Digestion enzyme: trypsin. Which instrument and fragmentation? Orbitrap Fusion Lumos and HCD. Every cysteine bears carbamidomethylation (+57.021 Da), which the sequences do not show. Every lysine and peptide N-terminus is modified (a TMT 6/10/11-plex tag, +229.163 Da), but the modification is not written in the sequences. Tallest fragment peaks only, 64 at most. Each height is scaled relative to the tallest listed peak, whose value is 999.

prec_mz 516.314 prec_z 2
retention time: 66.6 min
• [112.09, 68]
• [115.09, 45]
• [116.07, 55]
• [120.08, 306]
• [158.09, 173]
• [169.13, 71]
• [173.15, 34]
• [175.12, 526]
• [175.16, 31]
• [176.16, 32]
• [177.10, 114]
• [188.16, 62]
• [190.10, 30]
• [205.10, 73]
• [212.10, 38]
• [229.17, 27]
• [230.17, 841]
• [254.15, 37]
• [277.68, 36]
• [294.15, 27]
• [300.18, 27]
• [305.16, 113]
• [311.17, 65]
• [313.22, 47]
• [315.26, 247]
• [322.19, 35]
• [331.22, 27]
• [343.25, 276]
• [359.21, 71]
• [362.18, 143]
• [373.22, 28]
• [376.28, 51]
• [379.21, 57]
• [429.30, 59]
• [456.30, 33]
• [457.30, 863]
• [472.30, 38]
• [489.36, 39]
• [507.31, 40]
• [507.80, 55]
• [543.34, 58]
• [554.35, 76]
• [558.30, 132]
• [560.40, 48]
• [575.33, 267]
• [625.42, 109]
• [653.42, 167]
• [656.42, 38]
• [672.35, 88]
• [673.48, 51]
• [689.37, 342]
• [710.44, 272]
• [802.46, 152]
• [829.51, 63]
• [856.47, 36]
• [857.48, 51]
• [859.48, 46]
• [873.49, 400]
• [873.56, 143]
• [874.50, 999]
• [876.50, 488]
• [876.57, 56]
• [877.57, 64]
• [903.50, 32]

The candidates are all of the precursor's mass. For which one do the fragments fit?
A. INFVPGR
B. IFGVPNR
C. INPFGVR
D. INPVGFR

D, i.e. INPVGFR.

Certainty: almost certain
Peak annotations:
ion	m/z
imm(R-NH3)	112.09
imm(F)	120.08
y1-NH3	158.09
y1	175.12
int. GF-CO	177.10
int. GF	205.10
int. NP	212.10
whole tag	230.17
int. PVG	254.15
y2-NH3	305.16
int. NPV	311.17
a1	315.26
y2	322.19
b1	343.25
y3-NH3	362.18
y3	379.21
a2	429.30
b2	457.30
parent-H2O^2+	507.31
parent-NH3^2+	507.80
b3	554.35
y5-NH3	558.30
y5	575.33
a4	625.42
b4	653.42
y6-NH3	672.35
y6	689.37
b5	710.44